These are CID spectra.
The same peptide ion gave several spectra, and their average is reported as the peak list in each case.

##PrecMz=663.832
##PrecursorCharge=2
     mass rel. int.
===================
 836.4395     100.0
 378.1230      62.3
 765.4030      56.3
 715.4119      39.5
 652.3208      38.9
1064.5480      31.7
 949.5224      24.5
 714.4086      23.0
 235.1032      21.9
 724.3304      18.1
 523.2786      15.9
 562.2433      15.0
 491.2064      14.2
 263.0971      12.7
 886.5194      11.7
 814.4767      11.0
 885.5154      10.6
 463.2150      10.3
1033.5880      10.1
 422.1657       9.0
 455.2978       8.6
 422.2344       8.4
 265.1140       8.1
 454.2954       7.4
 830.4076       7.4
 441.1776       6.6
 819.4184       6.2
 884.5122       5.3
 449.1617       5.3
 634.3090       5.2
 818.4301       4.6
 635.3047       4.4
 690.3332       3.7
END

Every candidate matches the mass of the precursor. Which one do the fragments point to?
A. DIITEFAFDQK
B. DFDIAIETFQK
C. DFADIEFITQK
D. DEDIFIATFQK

B (DFDIAIETFQK).

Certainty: confident
Annotated peaks: y3 (422.2344) | y4 (523.2786) | y5 (652.3208) | y6 (765.4030) | y7 (836.4395) | y8 (949.5224) | y9 (1064.5480) | b2 (263.0971) | b3 (378.1230) | b4 (491.2064) | b5 (562.2433) | y5-H2O (634.3090) | y7-H2O (818.4301) | y7-NH3 (819.4184) | a2 (235.1032) | a4 (463.2150) | y5-H2O M+1 (635.3047)